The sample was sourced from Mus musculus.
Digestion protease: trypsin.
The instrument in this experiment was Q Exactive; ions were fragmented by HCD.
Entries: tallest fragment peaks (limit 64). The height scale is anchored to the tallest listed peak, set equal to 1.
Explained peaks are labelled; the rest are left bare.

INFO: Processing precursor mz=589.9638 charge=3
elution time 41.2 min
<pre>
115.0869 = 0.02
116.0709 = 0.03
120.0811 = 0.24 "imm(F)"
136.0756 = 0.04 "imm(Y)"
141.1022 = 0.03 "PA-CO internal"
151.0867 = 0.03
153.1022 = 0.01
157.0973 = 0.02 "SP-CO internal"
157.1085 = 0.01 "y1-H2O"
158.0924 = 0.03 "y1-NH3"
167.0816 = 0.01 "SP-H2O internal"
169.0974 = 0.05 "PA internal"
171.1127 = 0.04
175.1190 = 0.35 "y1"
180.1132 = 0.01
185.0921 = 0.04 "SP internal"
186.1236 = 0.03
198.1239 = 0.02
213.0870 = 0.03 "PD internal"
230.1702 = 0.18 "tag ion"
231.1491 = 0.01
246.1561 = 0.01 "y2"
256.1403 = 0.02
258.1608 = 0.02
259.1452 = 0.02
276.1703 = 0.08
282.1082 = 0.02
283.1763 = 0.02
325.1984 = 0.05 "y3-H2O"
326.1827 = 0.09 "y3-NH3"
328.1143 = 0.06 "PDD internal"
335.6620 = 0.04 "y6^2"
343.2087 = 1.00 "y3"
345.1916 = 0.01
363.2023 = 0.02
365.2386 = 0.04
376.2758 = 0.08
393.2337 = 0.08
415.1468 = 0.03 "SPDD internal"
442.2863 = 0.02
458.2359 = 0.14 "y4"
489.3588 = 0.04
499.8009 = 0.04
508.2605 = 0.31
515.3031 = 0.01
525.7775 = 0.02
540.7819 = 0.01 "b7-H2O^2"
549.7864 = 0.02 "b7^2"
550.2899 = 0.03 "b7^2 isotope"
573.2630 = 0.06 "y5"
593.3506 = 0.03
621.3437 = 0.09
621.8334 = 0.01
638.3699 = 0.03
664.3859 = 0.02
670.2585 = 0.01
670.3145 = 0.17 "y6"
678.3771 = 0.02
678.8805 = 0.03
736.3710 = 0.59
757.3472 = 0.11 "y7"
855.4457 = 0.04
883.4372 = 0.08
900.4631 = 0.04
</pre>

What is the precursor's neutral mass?
First m/z − 1.00728, then × 3: 1766.870 Da.

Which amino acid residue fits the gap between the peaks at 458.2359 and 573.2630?
With a residue mass of 115.0269, aspartate (D) matches the gap of 115.0271.

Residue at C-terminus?
Arginine (R)

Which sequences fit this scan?
1. YDLDFK[TMT6plex]SPDDPAR (99%)

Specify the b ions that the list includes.
b7.

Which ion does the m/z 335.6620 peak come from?
m/z 335.6620 is assigned as y6^2, that is, the last 6 residues (PDDPAR), charge 2+.

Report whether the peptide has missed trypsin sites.
Missed cleavages: 1; C-terminal to K6.